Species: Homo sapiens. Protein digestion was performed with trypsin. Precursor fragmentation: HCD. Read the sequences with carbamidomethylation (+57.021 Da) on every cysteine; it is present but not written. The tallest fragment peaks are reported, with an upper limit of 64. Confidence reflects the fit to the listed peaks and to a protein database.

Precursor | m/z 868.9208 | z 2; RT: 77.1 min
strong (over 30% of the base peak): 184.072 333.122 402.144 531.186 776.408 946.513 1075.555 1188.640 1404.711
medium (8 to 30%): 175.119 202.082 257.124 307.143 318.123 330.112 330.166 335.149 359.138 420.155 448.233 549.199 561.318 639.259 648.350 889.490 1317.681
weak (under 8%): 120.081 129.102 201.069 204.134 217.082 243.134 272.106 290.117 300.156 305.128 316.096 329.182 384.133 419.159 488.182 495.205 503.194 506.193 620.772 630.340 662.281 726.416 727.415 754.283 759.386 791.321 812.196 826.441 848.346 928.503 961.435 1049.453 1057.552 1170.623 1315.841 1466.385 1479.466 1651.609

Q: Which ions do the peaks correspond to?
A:
y1: 175.119
y2: 335.149
y3: 448.233
y4: 561.318
y5: 648.350
y6: 776.408
y7: 889.490
y8: 946.513
y9: 1075.555
y10: 1188.640
y11: 1317.681
y12: 1404.711
b2: 202.082
b3: 333.122
b4: 420.155
b5: 549.199
b6: 662.281
b7: 791.321
b8: 848.346
b9: 961.435
y2-NH3: 318.123
y5-H2O: 630.340
y6-NH3: 759.386
y8-H2O: 928.503
y9-H2O: 1057.552
y10-H2O: 1170.623
b2-H2O: 184.072
b4-H2O: 402.144
b5-H2O: 531.186
a3: 305.128
int(SE): 217.082
int(EI): 243.134
int(AMS-H2O): 272.106
int(AMS): 290.117
int(IEG): 300.156
int(IQS): 329.182
int(SEI): 330.166
int(AMSE): 419.159

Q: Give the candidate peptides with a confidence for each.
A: (carb)-SAMSEIEGIQSLICR (near certain)

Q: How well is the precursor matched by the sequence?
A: Theoretical m/z = 868.9189, thus error = +2.2 ppm.

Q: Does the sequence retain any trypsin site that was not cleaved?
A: There are none.

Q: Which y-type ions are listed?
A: y1, y2, y3, y4, y5, y6, y7, y8, y9, y10, y11 and y12.

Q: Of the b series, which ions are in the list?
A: b2, b3, b4, b5, b6, b7, b8 and b9.